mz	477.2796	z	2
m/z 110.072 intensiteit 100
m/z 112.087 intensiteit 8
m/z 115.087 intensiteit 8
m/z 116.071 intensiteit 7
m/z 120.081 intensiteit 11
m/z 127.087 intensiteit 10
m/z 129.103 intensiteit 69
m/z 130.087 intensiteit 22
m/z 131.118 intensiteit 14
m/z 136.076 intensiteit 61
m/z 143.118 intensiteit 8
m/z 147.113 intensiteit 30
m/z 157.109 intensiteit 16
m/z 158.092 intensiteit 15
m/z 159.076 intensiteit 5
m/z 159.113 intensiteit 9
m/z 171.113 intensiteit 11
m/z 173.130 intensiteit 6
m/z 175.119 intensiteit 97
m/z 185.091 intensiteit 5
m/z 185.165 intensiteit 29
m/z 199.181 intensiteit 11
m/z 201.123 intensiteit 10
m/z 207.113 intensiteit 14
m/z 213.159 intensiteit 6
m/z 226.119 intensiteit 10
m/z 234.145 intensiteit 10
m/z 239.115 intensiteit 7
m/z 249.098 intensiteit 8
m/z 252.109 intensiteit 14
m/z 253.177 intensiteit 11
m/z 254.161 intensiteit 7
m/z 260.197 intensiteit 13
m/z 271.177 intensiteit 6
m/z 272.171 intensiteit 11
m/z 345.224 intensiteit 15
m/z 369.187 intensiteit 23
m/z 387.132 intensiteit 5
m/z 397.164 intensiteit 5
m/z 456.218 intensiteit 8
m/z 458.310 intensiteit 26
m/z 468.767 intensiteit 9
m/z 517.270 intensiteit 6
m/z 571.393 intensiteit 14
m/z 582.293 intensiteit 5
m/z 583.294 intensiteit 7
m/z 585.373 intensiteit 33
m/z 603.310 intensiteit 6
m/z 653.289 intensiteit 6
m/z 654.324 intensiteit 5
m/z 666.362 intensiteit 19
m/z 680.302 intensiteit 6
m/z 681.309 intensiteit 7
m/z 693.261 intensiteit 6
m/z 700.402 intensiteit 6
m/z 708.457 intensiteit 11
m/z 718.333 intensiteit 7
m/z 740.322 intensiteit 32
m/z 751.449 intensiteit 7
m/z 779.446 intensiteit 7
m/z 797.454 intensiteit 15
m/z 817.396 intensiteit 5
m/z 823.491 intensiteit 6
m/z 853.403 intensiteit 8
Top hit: RPDSPLLR (0.99)
Mods: none; Theoretical neutral mass: 952.5454 Da; Share of listed intensity explained: 28%; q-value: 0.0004; Observed mass: 952.545 Da; Order taken from the database: P5-L6
Fragment assignments: 175.12 y1, 585.37 y5, 700.40 y6, 797.45 y7, 254.16 b2, 369.19 b3, 456.22 b4, 666.36 b6, 779.45 b7, 157.11 y1-H2O, 158.09 y1-NH3, 271.18 y2-NH3, 751.45 a7, 468.77 precursor-NH3++, 112.09 imm. R-NH3

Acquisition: The digestion used trypsin. Mass spectrometer: Q Exactive.